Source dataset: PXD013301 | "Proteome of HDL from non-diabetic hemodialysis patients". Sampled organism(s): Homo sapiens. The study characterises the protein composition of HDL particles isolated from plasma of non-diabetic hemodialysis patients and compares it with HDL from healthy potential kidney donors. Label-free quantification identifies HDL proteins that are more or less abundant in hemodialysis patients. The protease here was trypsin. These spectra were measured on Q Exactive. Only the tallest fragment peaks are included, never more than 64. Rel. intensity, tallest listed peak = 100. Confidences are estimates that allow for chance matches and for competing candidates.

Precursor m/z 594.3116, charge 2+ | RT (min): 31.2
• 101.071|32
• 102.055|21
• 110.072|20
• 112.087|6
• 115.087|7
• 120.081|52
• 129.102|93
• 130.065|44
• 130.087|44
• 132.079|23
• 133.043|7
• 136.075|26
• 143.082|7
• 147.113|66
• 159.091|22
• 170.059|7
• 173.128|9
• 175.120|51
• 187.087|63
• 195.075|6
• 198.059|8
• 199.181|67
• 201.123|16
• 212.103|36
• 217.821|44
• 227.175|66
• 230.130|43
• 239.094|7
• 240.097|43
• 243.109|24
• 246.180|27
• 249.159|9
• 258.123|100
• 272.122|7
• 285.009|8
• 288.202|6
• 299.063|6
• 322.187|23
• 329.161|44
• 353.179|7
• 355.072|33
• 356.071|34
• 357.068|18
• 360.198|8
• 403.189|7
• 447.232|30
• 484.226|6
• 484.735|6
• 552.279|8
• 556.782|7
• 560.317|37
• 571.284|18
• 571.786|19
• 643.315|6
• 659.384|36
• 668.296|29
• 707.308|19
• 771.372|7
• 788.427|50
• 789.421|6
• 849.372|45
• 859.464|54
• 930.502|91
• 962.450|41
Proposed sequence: AWAAEVISNAR
How sure: near certain, 99%
PTMs: none
Molecular formula: C52H82N16O16
Precursor error: -0.7 ppm
Protein's organism: Homo sapiens
Measured neutral mass: 1186.609 Da
Order not shown by the fragments: A1-W2, N9-A10
Marked peaks:
• 101.071|32 n/a
• 102.055|21 immonium E
• 110.072|20 n/a
• 112.087|6 immonium R-NH3
• 115.087|7 n/a
• 120.081|52 n/a
• 129.102|93 n/a
• 130.065|44 n/a
• 130.087|44 n/a
• 132.079|23 n/a
• 133.043|7 n/a
• 136.075|26 n/a
• 143.082|7 n/a
• 147.113|66 n/a
• 159.091|22 immonium W
• 170.059|7 n/a
• 173.128|9 n/a
• 175.120|51 y_1
• 187.087|63 n/a
• 195.075|6 n/a
• 198.059|8 n/a
• 199.181|67 n/a
• 201.123|16 n/a
• 212.103|36 n/a
• 217.821|44 n/a
• 227.175|66 n/a
• 230.130|43 a_2
• 239.094|7 n/a
• 240.097|43 n/a
• 243.109|24 n/a
• 246.180|27 n/a
• 249.159|9 n/a
• 258.123|100 b_2
• 272.122|7 AAE internal
• 285.009|8 n/a
• 288.202|6 n/a
• 299.063|6 n/a
• 322.187|23 n/a
• 329.161|44 b_3
• 353.179|7 n/a
• 355.072|33 n/a
• 356.071|34 n/a
• 357.068|18 n/a
• 360.198|8 y_3
• 403.189|7 n/a
• 447.232|30 y_4
• 484.226|6 n/a
• 484.735|6 n/a
• 552.279|8 n/a
• 556.782|7 n/a
• 560.317|37 y_5
• 571.284|18 n/a
• 571.786|19 n/a
• 643.315|6 n/a
• 659.384|36 y_6
• 668.296|29 n/a
• 707.308|19 n/a
• 771.372|7 n/a
• 788.427|50 y_7
• 789.421|6 n/a
• 849.372|45 n/a
• 859.464|54 y_8
• 930.502|91 y_9
• 962.450|41 n/a